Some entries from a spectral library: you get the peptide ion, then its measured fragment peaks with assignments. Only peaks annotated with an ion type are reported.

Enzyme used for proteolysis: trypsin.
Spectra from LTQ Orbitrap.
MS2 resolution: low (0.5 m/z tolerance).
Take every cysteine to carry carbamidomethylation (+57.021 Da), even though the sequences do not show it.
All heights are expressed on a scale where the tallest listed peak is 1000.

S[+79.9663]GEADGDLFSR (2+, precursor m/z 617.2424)
225.09 162 [b2]
256.18 238 [b3-H3PO4]
262.23 189 [y2]
327.10 83 [b4-H3PO4]
354.08 294 [b3]
355.28 37 [b3 iso1]
409.36 342 [y3]
442.19 155 [b5-H3PO4]
499.03 95 [b6-H3PO4]
608.34 701 [precursor-H2O^2+]
614.26 42 [b7-H3PO4]
637.32 141 [y5]
694.42 583 [y6]
695.34 35 [y6 iso1]
712.24 56 [b7]
791.47 75 [y7-H2O]
807.34 66 [b8-H2O]
809.52 455 [y7]
810.50 105 [y7 iso1]
825.19 530 [b8]
862.44 61 [y8-H2O]
874.35 166 [b9-H3PO4]
875.27 35 [b9-H3PO4 iso1]
880.47 1000 [y8]
881.62 145 [y8 iso1]
972.32 103 [b9]
Estimated confidence: 99%